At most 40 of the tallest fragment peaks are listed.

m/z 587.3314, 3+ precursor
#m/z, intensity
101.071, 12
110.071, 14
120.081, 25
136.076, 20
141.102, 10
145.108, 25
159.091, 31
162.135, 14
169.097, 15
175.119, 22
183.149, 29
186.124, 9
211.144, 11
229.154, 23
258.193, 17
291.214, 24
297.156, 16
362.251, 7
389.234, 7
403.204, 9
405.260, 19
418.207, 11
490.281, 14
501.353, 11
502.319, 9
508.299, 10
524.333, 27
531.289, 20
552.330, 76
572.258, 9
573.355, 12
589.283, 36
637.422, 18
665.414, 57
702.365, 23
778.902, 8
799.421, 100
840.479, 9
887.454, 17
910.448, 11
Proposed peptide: [iTRAQ4plex]-LFFLPAQPLWNNR
How sure: 99%
Competing matches: none in contention
Chemical formula: C83[13C]3H126N21[15N]O18; Monoisotopic mass: 1758.9691 Da; Error: +1.8 ppm; Explained intensity: 71%; Backbone bonds with an ion: 9 of 12; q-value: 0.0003; Organism: Mus musculus; Neutral mass: 1758.972 Da; Order not shown by the fragments: P5-Q7
Ions assigned:
m/z 101.071: immonium Q
m/z 120.081: immonium F
m/z 141.102: internal PA-CO
m/z 145.108: intact tag
m/z 159.091: immonium W
m/z 169.097: internal PA
m/z 175.119: y1+
m/z 183.149: internal LP-CO
m/z 211.144: internal LP
m/z 258.193: b1+
m/z 297.156: internal PAQ
m/z 403.204: y3+
m/z 405.260: b2+
m/z 524.333: a3+
m/z 552.330: b3+
m/z 572.258: y4-NH3+
m/z 589.283: y4+
m/z 637.422: a4+
m/z 665.414: b4+
m/z 702.365: y5+
m/z 799.421: y6+
m/z 910.448: y7-NH3+

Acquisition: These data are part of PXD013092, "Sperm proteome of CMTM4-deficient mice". The sample originates from Mus musculus. Experimental condition: material: sperm; itraq mix: Cmtm4 knockout and wild type. Peptides were produced with trypsin as the protease. Acquisition was done on Q Exactive.